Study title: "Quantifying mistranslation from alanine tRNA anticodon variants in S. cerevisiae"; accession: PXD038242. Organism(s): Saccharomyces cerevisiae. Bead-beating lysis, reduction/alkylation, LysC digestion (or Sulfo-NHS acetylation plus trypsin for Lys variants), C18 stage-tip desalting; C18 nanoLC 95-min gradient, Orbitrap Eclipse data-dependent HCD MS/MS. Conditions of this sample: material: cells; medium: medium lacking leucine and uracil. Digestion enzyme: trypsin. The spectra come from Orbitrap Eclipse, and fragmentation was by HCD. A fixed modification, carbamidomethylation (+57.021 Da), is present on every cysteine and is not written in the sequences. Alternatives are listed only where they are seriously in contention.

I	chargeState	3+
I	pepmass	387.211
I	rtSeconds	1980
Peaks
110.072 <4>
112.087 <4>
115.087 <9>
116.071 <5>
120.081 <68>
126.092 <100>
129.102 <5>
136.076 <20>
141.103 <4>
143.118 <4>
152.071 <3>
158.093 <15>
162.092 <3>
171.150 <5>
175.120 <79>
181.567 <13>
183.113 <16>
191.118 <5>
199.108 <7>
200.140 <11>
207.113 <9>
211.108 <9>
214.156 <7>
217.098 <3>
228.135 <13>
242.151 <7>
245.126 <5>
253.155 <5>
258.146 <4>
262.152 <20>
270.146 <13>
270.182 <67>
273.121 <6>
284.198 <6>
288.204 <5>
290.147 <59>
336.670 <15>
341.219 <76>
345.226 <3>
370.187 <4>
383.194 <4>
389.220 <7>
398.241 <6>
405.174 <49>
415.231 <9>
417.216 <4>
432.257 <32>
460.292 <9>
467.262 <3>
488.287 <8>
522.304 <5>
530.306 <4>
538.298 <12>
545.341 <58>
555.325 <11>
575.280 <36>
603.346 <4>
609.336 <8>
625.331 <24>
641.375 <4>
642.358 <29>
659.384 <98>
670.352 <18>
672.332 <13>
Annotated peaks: 175.120 -> y1 +R; 290.147 -> y2 +D; 405.174 -> y3 +D; 575.280 -> y4 +K(ac); 672.332 -> y5 +P; 336.670 -> y5^2+; 270.182 -> b2 +VK(ac); 341.219 -> b3 +A; 488.287 -> b4 +F; 158.093 -> y1-NH3; 273.121 -> y2-NH3; 253.155 -> b2-NH3; 460.292 -> a4; 214.156 -> int. K(ac)A-CO; 242.151 -> int. K(ac)A; 383.194 -> int. PK(ac)D; 389.220 -> int. K(ac)AF; 112.087 -> imm R-NH3; 120.081 -> imm F; 126.092 -> imm K(ac)-NH3; 143.118 -> imm K(ac)
Plausible peptides:
#1 VK(ac)AFPK(ac)DDR 90%
Modified residues: acetylation on K2 and acetylation on K6; Bonds covered: 7 of 8; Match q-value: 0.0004; Taxon: Saccharomyces cerevisiae; Precursor neutral mass: 1158.611 Da